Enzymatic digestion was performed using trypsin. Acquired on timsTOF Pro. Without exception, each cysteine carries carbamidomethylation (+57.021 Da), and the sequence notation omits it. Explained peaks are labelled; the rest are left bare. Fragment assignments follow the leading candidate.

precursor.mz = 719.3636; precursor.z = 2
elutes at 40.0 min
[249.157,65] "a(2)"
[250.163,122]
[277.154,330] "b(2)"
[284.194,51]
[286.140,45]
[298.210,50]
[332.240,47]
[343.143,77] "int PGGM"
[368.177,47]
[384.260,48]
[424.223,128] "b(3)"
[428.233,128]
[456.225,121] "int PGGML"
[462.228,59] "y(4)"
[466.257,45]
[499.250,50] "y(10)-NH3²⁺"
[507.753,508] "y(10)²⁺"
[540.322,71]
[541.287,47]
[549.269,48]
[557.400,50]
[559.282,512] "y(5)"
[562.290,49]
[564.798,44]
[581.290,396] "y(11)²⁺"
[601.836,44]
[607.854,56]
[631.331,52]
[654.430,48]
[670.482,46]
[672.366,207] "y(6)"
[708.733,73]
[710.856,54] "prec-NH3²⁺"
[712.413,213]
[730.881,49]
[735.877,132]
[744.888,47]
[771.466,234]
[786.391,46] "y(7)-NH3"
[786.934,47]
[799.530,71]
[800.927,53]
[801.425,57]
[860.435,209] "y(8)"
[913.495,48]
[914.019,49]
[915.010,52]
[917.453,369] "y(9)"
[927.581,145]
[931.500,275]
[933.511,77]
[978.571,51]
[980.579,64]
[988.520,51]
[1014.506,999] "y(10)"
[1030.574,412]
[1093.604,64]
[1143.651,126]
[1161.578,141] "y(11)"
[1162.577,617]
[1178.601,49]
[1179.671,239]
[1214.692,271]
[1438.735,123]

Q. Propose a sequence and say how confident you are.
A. YIFPGGMLPSEAR
Match confidence: high, 99%
Not ruled out: none found